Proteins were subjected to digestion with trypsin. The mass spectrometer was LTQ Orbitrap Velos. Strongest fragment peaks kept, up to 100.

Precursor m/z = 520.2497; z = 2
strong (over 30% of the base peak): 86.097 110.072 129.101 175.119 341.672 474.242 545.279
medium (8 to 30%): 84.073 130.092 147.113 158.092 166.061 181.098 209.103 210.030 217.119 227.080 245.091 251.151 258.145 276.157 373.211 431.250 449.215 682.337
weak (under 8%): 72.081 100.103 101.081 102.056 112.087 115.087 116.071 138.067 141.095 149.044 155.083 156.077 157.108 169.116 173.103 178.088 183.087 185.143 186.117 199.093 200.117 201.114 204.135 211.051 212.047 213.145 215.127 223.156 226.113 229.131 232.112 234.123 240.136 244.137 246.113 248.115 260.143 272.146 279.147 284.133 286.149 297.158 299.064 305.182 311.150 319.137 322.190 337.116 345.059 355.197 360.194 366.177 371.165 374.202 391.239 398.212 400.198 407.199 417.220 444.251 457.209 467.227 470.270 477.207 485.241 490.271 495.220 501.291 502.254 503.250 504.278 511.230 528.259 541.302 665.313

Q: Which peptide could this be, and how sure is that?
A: EDIHAGGGGAR, very high

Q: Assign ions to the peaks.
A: 86.097 L/I immonium, 102.056 a_1, 110.072 H immonium, 112.087 R-NH3 immonium, 157.108 y_1-H2O, 158.092 y_1-NH3, 175.119 y_1, 209.103 internal HA, 223.156 internal IH-CO, 229.131 y_2-NH3, 251.151 internal IH, 286.149 y_3-NH3, 322.190 internal IHA, 341.672 y_8^2+, 366.177 internal DIH, 398.212 y_9^2+, 400.198 y_5-NH3, 417.220 y_5, 467.227 a_4, 474.242 y_6, 477.207 b_4-H2O, 495.220 b_4, 545.279 y_7, 665.313 y_8-NH3, 682.337 y_8